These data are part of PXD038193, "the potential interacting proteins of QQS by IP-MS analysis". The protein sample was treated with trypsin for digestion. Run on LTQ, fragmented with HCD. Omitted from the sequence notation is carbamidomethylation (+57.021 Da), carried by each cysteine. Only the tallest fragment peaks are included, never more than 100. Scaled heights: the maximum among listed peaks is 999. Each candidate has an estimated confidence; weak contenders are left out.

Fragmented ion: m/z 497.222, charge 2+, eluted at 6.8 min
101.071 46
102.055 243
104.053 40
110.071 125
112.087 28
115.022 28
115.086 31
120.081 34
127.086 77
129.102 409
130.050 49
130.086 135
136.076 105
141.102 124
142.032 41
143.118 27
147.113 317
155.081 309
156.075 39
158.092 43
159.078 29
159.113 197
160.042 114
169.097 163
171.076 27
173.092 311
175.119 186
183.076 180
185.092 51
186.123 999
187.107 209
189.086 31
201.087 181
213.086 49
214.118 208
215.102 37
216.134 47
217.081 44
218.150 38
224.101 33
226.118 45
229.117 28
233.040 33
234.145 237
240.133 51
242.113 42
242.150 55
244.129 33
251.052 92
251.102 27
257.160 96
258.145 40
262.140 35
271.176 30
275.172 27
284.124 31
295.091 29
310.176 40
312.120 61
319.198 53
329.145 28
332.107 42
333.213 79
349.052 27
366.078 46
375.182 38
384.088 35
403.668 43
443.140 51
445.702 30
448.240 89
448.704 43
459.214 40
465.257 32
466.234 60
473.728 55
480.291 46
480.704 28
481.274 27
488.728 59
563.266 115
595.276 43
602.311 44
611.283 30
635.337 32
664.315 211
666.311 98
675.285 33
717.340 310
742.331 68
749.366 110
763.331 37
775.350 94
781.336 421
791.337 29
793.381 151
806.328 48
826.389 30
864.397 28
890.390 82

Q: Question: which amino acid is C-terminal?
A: Lysine, written K.

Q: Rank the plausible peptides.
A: EAETDDVSK (0.99)

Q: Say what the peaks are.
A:
102.055 → a1
129.102 → y1-18
130.086 → y1-17
147.113 → y1
173.092 → a2
183.076 → b2-18
201.087 → b2
216.134 → y2-18
234.145 → y2
312.120 → b3-18
332.107 → internal TDD
333.213 → y3
448.240 → y4
563.266 → y5
664.315 → y6
775.350 → y7-18
864.397 → y8

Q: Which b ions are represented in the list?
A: b2.

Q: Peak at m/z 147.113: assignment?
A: At m/z 147.113: y1, corresponding to the last residue (K), charge 1+.

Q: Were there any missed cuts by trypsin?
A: None.

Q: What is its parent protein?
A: External alternative NAD(P)H-ubiquinone oxidoreductase B2, mitochondrial (NDB2, Q94BV7), residues 436 to 444 (other genes whose proteins hold it: 3).